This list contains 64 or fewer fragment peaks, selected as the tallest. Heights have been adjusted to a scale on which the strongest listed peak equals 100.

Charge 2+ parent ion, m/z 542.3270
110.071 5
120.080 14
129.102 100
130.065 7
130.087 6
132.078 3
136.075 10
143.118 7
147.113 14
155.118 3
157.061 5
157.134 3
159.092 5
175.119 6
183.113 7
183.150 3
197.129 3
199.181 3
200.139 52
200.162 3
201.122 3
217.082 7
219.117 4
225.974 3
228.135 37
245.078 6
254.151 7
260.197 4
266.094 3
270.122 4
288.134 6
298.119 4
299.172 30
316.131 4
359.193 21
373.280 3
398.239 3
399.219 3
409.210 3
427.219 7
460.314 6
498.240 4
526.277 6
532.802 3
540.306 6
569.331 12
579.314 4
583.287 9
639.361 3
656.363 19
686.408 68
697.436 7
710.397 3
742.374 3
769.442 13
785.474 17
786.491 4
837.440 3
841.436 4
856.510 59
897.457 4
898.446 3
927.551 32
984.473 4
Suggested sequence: (cam)-VAAVPESLLK
Match confidence: likely
Peak assignments:
mz,ion
129.102,a1
130.087,y1-NH3
147.113,y1
183.113,int(SL-H2O)
197.129,int(VP)
200.139,a2
201.122,int(SL)
217.082,int(ES)
228.135,b2
260.197,y2
299.172,b3
373.280,y3
398.239,b4
427.219,int(PESL)
460.314,y4
540.306,int(PESLL)
686.408,y6
785.474,y7
856.510,y8
927.551,y9

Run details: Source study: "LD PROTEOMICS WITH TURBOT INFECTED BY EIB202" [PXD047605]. The sample under study is from Scophthalmus maximus. The sample: material: liver lipid droplets; time: 48 hours post-injection; treatment: PBS injection (control). Cleavage enzyme: trypsin. The peptide ions were fragmented by HCD; the mass spectrometer was Q Exactive HF.